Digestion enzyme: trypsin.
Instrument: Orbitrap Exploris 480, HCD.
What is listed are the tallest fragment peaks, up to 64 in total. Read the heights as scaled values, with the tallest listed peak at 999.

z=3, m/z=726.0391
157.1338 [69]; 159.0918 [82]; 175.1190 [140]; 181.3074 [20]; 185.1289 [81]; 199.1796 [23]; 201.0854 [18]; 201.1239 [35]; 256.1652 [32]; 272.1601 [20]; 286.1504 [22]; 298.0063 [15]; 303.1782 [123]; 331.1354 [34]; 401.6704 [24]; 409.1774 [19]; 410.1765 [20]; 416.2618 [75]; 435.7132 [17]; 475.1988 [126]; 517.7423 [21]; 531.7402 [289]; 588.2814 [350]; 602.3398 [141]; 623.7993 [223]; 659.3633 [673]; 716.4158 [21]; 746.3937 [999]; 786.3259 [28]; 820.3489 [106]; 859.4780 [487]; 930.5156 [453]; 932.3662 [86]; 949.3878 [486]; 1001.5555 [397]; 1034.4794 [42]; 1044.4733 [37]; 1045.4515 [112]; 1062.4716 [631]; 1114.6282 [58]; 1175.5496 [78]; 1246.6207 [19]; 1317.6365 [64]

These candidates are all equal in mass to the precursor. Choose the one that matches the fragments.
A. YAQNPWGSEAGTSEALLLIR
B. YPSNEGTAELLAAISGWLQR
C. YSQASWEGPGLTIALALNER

YPSNEGTAELLAAISGWLQR (B).

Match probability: 98%
Fragment ions: 157.1338 internal-LA-CO, 159.0918 immonium W, 175.1190 y1, 185.1289 internal-LA, 201.0854 internal-AE, 201.1239 internal-IS, 256.1652 internal-LAA, 272.1601 internal-AIS, 286.1504 y2-NH3, 303.1782 y2, 416.2618 y3, 602.3398 y4, 659.3633 y5, 746.3937 y6, 820.3489 b8, 859.4780 y7, 930.5156 y8, 932.3662 b9-NH3, 949.3878 b9, 1001.5555 y9, 1034.4794 a10, 1044.4733 b10-H2O, 1045.4515 b10-NH3, 1062.4716 b10, 1114.6282 y10, 1175.5496 b11, 1317.6365 b13